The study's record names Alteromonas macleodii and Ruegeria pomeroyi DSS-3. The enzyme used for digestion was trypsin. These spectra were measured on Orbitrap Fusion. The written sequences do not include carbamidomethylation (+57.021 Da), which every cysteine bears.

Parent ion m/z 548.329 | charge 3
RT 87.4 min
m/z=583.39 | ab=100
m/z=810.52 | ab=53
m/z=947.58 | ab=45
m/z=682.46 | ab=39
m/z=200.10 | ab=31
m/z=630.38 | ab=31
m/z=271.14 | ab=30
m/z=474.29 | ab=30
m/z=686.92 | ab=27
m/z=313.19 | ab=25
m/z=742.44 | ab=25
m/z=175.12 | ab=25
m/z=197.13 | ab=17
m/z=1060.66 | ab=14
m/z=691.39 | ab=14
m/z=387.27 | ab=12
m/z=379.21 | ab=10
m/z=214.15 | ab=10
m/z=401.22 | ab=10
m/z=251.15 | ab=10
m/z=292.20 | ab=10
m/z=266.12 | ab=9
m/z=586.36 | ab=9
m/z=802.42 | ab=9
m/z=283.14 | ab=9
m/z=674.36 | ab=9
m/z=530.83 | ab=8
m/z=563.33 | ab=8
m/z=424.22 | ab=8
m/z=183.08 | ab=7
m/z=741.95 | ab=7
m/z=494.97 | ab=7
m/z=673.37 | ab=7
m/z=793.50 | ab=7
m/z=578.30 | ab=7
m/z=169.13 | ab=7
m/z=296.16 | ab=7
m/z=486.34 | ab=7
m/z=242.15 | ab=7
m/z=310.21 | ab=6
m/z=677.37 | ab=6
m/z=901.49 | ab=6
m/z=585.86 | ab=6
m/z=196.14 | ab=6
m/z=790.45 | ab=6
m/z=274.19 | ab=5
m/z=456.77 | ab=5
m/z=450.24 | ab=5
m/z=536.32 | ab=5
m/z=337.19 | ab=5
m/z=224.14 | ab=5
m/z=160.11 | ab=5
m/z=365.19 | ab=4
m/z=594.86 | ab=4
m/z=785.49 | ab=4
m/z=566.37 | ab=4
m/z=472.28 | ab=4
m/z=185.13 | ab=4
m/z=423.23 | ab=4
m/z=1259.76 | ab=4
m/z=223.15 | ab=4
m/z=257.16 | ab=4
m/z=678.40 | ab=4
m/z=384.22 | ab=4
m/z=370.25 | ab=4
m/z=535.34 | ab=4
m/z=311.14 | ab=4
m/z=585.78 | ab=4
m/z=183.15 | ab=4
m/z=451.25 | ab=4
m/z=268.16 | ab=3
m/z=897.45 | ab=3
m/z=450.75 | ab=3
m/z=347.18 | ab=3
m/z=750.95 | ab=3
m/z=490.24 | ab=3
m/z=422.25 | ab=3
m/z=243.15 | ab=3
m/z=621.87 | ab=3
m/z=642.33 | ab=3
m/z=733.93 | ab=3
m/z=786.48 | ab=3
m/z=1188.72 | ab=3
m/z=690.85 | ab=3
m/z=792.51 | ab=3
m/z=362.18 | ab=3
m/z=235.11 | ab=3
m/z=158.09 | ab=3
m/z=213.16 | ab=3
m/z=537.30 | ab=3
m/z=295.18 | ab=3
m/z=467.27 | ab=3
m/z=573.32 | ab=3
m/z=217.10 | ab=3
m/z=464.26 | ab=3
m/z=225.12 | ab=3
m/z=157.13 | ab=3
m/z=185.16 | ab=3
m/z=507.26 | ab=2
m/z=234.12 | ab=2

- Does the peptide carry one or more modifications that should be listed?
  No reportable modification.

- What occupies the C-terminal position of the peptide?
  R (arginine).

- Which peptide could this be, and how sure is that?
  AAQLAQLHQVPVLVR, 99%

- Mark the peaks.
  157.13	internal LA-CO
158.09	y1-NH3
169.13	internal VP-CO
175.12	y1
185.13	internal LA
185.16	internal VL-CO
197.13	internal VP
200.10	internal AQ
213.16	internal VL
214.15	internal QL-CO
223.15	internal LH-CO
242.15	internal QL
243.15	a3
251.15	internal LH
257.16	y2-NH3
266.12	internal HQ
271.14	b3
274.19	y2
292.20	y5^2
310.21	internal PVL
313.19	internal AQL
365.19	internal HQV
370.25	y3-NH3
379.21	internal QLH
384.22	b4
387.27	y3
474.29	y8^2
486.34	y4
507.26	internal QLHQ
530.83	y9^2
566.37	y5-NH3
583.39	y5
594.86	y10^2
621.87	y11-NH3^2
630.38	y11^2
682.46	y6
686.92	y12^2
742.44	y13-NH3^2
750.95	y13^2
793.50	y7-NH3
810.52	y7
947.58	y8
1060.66	y9
1188.72	y10
1259.76	y11

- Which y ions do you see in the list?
  y1, y2, y3, y4, y5, y6, y7, y8, y9, y10, y11, y12 and y13.